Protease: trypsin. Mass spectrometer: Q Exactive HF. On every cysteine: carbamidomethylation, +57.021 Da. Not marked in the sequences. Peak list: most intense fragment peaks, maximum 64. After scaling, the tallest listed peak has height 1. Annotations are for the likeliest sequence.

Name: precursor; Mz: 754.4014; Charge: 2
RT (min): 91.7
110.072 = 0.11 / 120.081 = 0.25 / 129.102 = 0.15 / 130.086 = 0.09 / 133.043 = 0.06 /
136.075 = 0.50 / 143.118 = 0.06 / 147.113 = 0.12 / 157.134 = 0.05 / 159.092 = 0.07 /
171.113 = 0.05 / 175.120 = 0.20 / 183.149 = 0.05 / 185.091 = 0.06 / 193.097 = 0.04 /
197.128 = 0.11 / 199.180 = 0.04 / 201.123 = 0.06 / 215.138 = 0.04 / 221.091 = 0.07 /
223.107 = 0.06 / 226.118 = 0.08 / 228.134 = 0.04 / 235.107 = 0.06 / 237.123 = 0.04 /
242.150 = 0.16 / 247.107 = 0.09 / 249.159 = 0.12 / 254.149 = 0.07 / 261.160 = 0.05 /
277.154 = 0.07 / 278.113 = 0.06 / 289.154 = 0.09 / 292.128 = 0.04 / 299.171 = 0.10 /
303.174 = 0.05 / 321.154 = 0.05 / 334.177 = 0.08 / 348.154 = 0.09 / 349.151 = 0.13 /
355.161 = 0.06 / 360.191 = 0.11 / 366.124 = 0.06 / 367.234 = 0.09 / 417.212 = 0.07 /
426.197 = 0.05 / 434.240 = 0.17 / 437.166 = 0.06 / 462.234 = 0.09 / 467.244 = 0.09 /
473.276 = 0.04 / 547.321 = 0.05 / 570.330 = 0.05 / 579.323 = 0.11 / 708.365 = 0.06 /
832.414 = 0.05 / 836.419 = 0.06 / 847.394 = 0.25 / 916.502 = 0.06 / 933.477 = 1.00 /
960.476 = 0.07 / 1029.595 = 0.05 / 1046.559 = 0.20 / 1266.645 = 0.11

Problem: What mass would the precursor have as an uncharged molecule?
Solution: In daltons, 1506.788, from (m/z − 1.00728) × 2.

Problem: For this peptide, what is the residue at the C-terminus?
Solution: The residue is arginine (R).

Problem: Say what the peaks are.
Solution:
m/z 175.120: y1
m/z 579.323: y5
m/z 708.365: y6
m/z 836.419: y7
m/z 933.477: y8
m/z 467.244: y8++
m/z 1046.559: y9
m/z 1266.645: y11
m/z 242.150: b3
m/z 299.171: b4
m/z 462.234: b5
m/z 434.240: a5
m/z 143.118: internal-GI-CO
m/z 171.113: internal-GI
m/z 193.097: internal-GY-CO
m/z 221.091: internal-GY
m/z 226.118: internal-PQ
m/z 228.134: internal-GIG
m/z 249.159: internal-YL-CO
m/z 277.154: internal-YL
m/z 334.177: internal-IGY
m/z 355.161: internal-PQE
m/z 426.197: internal-PQEA
m/z 120.081: F immonium
m/z 136.075: Y immonium

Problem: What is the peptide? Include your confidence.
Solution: AGIGYLPQEASVFR
Conf.: 0.99

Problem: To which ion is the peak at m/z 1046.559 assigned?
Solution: m/z 1046.559: y9, the last 9 residues (LPQEASVFR), charge 1+.

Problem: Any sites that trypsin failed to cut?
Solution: No missed sites.

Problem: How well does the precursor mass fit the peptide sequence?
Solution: Against the calculated m/z of 754.3988, the error is +3.4 ppm.